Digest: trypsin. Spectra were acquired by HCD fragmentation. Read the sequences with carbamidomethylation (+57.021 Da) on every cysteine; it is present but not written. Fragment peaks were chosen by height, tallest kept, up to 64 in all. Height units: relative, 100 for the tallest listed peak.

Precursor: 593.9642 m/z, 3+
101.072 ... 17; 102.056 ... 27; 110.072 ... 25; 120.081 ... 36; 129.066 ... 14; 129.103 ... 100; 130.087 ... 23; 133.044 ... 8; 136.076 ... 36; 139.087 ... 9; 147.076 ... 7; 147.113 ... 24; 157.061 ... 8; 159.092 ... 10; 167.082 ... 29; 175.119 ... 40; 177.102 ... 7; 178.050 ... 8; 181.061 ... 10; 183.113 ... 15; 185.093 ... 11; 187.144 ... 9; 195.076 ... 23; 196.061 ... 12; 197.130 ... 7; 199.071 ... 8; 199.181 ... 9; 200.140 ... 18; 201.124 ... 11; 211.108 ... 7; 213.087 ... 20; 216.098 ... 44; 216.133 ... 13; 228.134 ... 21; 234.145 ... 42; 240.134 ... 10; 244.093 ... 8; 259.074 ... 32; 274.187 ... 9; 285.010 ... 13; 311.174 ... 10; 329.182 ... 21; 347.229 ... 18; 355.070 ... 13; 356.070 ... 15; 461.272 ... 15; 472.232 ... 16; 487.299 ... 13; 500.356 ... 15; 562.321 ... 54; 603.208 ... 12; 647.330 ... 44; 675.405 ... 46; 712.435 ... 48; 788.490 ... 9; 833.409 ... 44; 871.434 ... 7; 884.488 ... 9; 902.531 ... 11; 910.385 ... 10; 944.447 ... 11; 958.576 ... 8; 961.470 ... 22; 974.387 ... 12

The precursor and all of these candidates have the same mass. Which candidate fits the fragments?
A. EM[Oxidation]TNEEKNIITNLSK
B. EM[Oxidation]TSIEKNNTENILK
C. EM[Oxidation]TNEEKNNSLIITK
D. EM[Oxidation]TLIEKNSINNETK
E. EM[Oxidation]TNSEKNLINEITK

Option A: EM[Oxidation]TNEEKNIITNLSK. Matches among the b and y ions: 8 for A, 2 for B, 3 for C, 1 for D and 1 for E.

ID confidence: 99%
Ions assigned: y1 at 147.113 | y2 at 234.145 | y3 at 347.229 | y4 at 461.272 | y5 at 562.321 | y6 at 675.405 | y7 at 788.490 | y8 at 902.531 | y1-H2O at 129.103 | y1-NH3 at 130.087 | y2-H2O at 216.133 | b2-CH4SO at 213.087 | b2-H2O at 259.074 | b5-H2O at 603.208 | b8-H2O at 974.387 | a1 at 102.056 | internal ITN-H2O at 311.174 | internal ITN at 329.182